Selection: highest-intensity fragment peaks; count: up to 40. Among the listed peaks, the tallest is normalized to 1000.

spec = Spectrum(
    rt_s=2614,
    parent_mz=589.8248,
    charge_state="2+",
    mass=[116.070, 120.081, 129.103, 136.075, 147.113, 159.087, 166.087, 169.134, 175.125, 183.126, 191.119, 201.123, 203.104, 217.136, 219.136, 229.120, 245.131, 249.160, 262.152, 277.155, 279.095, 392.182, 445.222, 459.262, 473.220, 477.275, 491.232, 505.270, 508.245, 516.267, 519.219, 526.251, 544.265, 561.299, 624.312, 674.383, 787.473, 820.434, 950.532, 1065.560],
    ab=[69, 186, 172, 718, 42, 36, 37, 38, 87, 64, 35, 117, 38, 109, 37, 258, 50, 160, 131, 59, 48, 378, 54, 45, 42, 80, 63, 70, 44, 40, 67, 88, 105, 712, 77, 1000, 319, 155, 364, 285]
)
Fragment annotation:
  136.075 imm Y
  201.123 a(2)
  229.120 b(2)
  249.160 int YI-CO
  262.152 y(2)
  277.155 int YI
  392.182 b(3)
  477.275 a(4)
  505.270 b(4)
  561.299 y(5)
  674.383 y(6)
  787.473 y(7)
  950.532 y(8)
  1065.560 y(9)
Putative peptide: IDYIIGLESR
Estimated confidence: confident
Other possibilities: none
PTMs: none | Precursor mass error: +0.6 ppm | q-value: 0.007

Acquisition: Protease for the digest: trypsin.